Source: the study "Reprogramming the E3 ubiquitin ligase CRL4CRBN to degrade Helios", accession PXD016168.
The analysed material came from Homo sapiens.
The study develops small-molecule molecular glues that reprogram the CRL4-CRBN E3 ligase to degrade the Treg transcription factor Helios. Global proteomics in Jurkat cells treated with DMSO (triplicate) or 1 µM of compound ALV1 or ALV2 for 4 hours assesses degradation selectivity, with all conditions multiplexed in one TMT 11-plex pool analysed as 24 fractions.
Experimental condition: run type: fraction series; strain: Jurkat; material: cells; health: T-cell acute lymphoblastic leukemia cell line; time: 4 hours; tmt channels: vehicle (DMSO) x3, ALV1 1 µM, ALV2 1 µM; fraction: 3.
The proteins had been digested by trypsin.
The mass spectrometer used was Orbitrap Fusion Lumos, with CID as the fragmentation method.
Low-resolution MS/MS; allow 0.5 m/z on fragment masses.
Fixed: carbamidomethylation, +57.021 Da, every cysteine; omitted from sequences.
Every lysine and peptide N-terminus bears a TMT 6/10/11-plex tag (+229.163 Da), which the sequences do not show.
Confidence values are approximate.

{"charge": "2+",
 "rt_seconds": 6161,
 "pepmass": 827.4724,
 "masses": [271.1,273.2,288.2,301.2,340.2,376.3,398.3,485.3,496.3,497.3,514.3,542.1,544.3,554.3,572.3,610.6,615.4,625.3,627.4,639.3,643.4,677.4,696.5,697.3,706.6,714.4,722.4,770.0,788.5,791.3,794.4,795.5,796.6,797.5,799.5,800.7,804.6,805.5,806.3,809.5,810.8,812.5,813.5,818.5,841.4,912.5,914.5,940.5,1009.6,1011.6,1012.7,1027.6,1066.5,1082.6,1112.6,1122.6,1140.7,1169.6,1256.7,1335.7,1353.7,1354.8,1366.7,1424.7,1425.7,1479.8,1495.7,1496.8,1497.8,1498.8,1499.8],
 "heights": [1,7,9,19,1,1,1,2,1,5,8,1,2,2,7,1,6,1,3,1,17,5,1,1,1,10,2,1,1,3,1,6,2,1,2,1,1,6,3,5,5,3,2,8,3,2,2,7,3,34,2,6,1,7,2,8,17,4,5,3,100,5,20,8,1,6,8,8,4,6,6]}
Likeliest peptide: APSSAPTVSLPELR (very high, 99%)
Modified residues: only the fixed ones
Molecular formula: C70[13C]4H125N18[15N]O23
Monoisotopic mass: 1652.9300 Da
Error: +0.1 ppm
Intensity explained: 76%
Bonds covered: 11 of 13
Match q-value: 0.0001
Source protein: Isoform 4 of Thiosulfate:glutathione sulfurtransferase (TSTD1, Q8NFU3-4)
Location: 7-20
Precursor neutral mass: 1652.930 Da
Peak labels:
a(1)	273.2
y(2)	288.2
b(1)	301.2
b(3)	485.3
y(4)	514.3
b(4)	572.3
a(5)	615.4
y(5)	627.4
b(5)	643.4
y(13)++	677.4
y(6)	714.4
y(7)-H2O	795.5
y(7)-H2O isotope	796.6
parent-H2O++	818.5
b(7)	841.4
b(8)	940.5
b(9)-H2O	1009.6
y(9)	1011.6
y(9) isotope	1012.7
b(9)	1027.6
y(10)	1082.6
b(10)-H2O	1122.6
b(10)	1140.7
y(11)	1169.6
y(12)	1256.7
y(13)-H2O	1335.7
y(13)	1353.7
y(13) isotope	1354.8
b(12)	1366.7
b(13)	1479.8